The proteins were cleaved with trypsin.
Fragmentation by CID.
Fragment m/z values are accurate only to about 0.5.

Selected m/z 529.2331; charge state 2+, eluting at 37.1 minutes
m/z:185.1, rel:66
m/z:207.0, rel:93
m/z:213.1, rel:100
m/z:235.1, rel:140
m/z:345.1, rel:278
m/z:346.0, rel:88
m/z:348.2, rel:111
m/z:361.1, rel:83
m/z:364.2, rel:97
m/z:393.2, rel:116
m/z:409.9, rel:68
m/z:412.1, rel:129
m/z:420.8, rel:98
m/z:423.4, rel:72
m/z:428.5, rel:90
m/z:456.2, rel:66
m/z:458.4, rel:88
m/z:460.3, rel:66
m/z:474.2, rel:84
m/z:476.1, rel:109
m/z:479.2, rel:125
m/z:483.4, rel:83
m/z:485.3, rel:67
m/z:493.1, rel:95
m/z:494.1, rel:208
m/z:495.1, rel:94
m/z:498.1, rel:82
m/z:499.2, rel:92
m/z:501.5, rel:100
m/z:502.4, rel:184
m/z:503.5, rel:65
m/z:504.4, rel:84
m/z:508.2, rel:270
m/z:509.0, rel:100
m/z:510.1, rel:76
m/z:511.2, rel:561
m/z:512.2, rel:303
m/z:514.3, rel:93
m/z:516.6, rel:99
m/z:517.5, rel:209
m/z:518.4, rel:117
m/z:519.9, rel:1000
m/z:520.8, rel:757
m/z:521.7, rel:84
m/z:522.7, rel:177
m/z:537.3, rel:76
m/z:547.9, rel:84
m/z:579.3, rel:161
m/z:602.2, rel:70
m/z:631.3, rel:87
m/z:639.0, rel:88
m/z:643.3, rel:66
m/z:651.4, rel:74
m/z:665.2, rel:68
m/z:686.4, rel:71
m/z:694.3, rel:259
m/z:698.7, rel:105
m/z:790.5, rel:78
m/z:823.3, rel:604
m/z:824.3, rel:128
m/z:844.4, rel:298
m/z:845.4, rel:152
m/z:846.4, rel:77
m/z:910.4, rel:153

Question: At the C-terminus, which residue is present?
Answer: The residue is arginine (R).

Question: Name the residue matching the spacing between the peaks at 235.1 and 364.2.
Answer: The gap comes to 129.1. The residue that fits is glutamate (E), residue mass 129.0.

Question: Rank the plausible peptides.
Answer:
1. FSEDADFAR, probability 99%

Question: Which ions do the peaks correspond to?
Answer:
207.0 → a2
235.1 → b2
364.2 → b3
393.2 → y3
412.1 → y7++
479.2 → b4
508.2 → y4
519.9 → precursor-H2O++
579.3 → y5
665.2 → b6
694.3 → y6
823.3 → y7
824.3 → y7 13C
910.4 → y8

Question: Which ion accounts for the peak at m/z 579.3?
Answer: You are looking at y5 at m/z 579.3, which corresponds to the last 5 residues (ADFAR), charge 1+.

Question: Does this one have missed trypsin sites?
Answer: Missed cleavages: none.

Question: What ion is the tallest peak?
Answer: m/z 519.9 is due to precursor-H2O++, that is, the whole peptide after loss of water.

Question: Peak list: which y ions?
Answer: y3, y4, y5, y6, y7 and y8.